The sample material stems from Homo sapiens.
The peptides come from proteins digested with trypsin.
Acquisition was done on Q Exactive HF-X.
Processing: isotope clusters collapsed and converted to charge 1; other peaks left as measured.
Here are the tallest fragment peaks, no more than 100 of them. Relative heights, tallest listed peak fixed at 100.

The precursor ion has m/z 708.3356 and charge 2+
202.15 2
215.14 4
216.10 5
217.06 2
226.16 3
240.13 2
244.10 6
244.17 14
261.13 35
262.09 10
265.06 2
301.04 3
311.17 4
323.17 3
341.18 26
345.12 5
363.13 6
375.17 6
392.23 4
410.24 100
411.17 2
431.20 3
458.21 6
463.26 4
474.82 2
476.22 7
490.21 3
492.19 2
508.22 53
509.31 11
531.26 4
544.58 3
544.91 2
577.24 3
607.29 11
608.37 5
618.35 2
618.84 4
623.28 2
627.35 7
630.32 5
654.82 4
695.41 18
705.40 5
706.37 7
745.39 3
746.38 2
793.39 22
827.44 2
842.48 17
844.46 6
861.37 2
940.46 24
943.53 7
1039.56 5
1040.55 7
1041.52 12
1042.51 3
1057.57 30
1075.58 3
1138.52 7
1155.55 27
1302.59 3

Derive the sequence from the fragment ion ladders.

Taking the precursor at m/z 708.3356 with its charge of 2+, we get a neutral mass of 1414.657 Da.

y series, C-terminal end first, starting from the mass of water plus a proton (19.018):
y2 244.17: +225.15 = a gap consistent with K + P
y? 508.22: +264.05 = an open gap
y? 607.29: +99.07 = V
y? 706.37: +99.08 = V
y? 793.39: +87.02 = S
y? 940.46: +147.07 = F
y? 1041.52: +101.06 = T
y? 1155.55: +114.03 = N
y? 1302.59: +147.04 = M(+15.99)
Final y -> MH+: 113.07 = L/I

b fragments, read from the N-terminus, starting with one proton (1.007):
b2 261.13: +260.12 = a gap consistent with L/I + M(+15.99), or P + Y
b3 375.17: +114.04 = N
b4 476.22: +101.05 = T
b5 623.28: +147.06 = F

Partial sequence: LM[+15.9949]NTFSVV<gap 264.05><gap 225.15>. Any L could be I.

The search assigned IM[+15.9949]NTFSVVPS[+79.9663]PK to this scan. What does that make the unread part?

Gap 264.05 -> PS[+79.9663] (264.051)
Gap 225.15 -> PK (225.148)
Calculated mass 1414.657 Da; observed 1414.657 Da.

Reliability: near certain, 99%
Peaks accounted for: 216.10 (internal-NT), 226.16 (y2-H2O+), 244.17 (y2+), 261.13 (b2+), 262.09 (internal-M[+15.9949]N), 265.06 (internal-PS[+79.9663]), 311.17 (b3-CH4SO+), 345.12 (internal-M[+15.9949]NT-H2O), 363.13 (internal-M[+15.9949]NT), 375.17 (b3+), 410.24 (y4-H3PO4+), 458.21 (b4-H2O+), 476.22 (b4+), 490.21 (y4-H2O+), 508.22 (y4+), 509.31 (y5-H3PO4+), 607.29 (y5+), 608.37 (y6-H3PO4+), 623.28 (b5+), 695.41 (y7-H3PO4+), 706.37 (y6+), 745.39 (b7-CH4SO+), 793.39 (y7+), 842.48 (y8-H3PO4+), 844.46 (b8-CH4SO+), 940.46 (y8+), 943.53 (y9-H3PO4+), 1041.52 (y9+), 1057.57 (y10-H3PO4+), 1138.52 (y10-NH3+), 1155.55 (y10+), 1302.59 (y11+)